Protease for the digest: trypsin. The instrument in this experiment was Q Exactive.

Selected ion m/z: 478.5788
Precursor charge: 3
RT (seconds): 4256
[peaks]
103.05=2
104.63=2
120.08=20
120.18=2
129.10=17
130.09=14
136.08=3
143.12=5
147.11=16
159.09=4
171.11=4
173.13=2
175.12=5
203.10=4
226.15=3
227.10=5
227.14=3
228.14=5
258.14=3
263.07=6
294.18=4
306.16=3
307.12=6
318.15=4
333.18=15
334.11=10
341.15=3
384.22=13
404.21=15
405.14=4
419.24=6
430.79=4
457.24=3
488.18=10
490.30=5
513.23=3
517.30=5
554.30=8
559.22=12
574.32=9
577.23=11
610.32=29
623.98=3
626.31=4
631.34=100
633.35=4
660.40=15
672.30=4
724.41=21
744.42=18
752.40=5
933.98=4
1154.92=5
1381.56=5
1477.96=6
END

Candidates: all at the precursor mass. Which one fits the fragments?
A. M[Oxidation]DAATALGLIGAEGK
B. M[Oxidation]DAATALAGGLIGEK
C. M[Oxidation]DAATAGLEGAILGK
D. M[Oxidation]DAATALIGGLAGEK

Candidate D.

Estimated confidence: 0.90
Interpreted peaks: 631.34 y7, 744.42 y8, 129.10 y1-H2O, 147.11 y1, 333.18 y3, 404.21 y4, 130.09 y1-NH3, 559.22 b6-H2O, 577.23 b6, 488.18 b5-H2O, 334.11 b3, 574.32 y6, 263.07 b2, 143.12 int. IG-CO, 228.14 int. IGG, 517.30 y5, 626.31 b7-CH4SO, 171.11 int. IG, 672.30 b7-H2O, 405.14 b4, 341.15 b4-CH4SO, 258.14 y2-H2O